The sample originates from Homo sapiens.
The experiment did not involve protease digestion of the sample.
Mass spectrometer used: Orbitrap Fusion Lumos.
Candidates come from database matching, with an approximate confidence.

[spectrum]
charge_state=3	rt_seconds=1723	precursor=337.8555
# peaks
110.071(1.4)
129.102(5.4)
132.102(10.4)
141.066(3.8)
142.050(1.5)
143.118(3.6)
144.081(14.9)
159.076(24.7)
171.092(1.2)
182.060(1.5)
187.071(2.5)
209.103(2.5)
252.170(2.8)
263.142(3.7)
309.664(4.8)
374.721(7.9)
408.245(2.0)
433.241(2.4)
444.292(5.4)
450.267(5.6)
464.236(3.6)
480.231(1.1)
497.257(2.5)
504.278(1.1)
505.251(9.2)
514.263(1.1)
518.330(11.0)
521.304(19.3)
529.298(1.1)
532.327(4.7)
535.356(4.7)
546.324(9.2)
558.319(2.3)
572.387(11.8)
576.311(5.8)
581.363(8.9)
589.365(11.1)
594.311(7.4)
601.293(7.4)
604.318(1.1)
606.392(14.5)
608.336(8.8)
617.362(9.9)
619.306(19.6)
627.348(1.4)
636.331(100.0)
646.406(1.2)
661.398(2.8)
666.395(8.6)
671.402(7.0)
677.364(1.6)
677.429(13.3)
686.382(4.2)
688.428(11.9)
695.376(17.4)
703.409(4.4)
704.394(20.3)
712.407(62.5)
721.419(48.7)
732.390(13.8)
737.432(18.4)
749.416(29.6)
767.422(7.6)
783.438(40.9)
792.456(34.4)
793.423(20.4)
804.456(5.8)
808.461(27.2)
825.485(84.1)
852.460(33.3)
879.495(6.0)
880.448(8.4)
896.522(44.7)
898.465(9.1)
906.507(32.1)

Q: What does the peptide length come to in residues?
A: It has 8 residues.

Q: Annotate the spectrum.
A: imm H (110.07), y1 (132.10), a2 (159.08), b2 (187.07), internal AH (209.10), y2 (263.14), b5-H2O^2+ (309.66), internal HRR (450.27), b4 (480.23), internal AHRR (521.30), y4 (532.33), a5 (608.34), b5-NH3 (619.31), b5 (636.33), y5-NH3 (671.40), y5 (688.43), a6 (721.42), b6-NH3 (732.39), b6 (749.42), y6-NH3 (808.46), y6 (825.49), a7 (852.46), y7-NH3 (879.50), b7 (880.45), y7 (896.52)

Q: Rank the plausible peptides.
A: DAHRRIML (confident, 99%)